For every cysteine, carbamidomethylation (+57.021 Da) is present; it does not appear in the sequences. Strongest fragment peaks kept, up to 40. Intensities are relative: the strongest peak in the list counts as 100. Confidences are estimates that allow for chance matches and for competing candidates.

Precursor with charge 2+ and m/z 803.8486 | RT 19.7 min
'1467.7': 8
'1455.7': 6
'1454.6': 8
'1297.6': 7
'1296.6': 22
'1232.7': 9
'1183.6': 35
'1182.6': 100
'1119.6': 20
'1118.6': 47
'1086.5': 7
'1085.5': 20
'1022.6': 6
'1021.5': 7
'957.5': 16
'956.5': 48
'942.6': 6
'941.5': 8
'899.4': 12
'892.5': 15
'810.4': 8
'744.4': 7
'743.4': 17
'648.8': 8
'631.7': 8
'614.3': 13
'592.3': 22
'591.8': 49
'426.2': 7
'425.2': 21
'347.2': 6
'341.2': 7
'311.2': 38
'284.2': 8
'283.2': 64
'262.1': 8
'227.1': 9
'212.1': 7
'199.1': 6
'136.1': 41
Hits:
1. YFNPEGGVEYM[Oxidation]ER [0.99]
Theoretical neutral mass: 1605.6770 Da; Bond coverage: 7 of 12; Protein's organism: Nitrosopumilus maritimus
Peak annotations:
614.3	y4
743.4	y5
899.4	y7
956.5	y8
1085.5	y9
1182.6	y10
591.8	y10(2+)
1296.6	y11
648.8	y11(2+)
311.2	b2
425.2	b3
283.2	a2
426.2	b3 iso1
744.4	y5 iso1
957.5	y8 iso1
1086.5	y9 iso1
1183.6	y10 iso1
1297.6	y11 iso1

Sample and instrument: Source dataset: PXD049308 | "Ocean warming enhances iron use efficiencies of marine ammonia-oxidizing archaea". Derived from Nitrosopumilus maritimus SCM1. The study asks how growth temperature and iron availability interact to shape iron requirements and iron use efficiency in the marine ammonia-oxidizing archaeon Nitrosopumilus maritimus SCM1. Cultures were grown at 23, 27 and 32 °C under low-iron (250 nM) and high-iron (1.25 µM) conditions, and whole-cell proteomes were compared. Conditions of this sample: strain: SCM1; material: whole cells; medium: trace metal clean medium with 1 mM ammonia. Proteolysis: trypsin. Data were collected on Orbitrap Fusion. Fragment m/z values are accurate only to about 0.5.